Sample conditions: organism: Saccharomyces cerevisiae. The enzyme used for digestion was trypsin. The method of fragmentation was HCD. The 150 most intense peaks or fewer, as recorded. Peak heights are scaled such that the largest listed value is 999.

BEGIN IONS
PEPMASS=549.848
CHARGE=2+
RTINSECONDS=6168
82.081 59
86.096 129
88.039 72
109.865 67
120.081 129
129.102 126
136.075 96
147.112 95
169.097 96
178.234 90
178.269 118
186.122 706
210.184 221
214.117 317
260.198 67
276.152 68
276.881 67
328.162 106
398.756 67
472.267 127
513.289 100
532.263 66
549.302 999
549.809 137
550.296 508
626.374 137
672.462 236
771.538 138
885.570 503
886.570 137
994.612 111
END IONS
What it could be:
#1 NVNVISVLLK (near certain, 99%)
Formula: C50H91N13O14; Monoisotopic mass: 1097.6808 Da; Intensity explained: 43%; Bonds covered: 5 of 9
Annotated peaks: 147.112 -> y1 | 260.198 -> y2 | 672.462 -> y6 | 771.538 -> y7 | 885.570 -> y8 | 214.117 -> b2 | 328.162 -> b3 | 129.102 -> y1-H2O | 186.122 -> a2 | 86.096 -> imm(L/I) | 886.570 -> y8+i